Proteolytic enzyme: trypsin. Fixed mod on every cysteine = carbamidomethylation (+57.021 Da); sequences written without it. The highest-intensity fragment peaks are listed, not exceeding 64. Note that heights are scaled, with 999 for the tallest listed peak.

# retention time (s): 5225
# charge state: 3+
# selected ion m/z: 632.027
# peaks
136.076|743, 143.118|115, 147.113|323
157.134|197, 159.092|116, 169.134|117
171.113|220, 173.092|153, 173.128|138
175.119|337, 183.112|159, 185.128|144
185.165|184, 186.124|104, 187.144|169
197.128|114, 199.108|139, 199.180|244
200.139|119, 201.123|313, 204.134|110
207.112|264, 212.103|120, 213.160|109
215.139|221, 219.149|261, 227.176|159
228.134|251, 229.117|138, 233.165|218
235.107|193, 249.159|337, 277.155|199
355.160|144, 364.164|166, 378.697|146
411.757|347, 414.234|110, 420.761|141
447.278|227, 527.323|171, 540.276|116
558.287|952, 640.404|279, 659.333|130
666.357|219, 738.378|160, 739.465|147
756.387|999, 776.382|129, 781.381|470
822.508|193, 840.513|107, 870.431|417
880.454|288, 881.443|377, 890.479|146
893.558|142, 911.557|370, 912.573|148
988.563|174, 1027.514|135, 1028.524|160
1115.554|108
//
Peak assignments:
  147.113 y1
  204.134 y2
  558.287 y6
  659.333 y7
  756.387 y8
  378.697 y8++
  870.431 y9
  414.234 b4
  527.323 b5
  640.404 b6
  739.465 b7
  840.513 b8
  420.761 b8++
  911.557 b9
  186.124 y2-H2O
  540.276 y6-H2O
  738.378 y8-H2O
  199.108 b4-NH3++
  822.508 b8-H2O
  411.757 b8-H2O++
  447.278 b9-H2O++
  355.160 internal PAGE
Leading candidate: DGKLILVTAINPTPAGEGK, confident
Modifications: none | Chemical formula: C84H144N22O27 | Calculated mass: 1893.0571 Da | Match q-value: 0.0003 | Neutral mass: 1893.059 Da | Residues the ladder does not order: D1-L4, P14-E17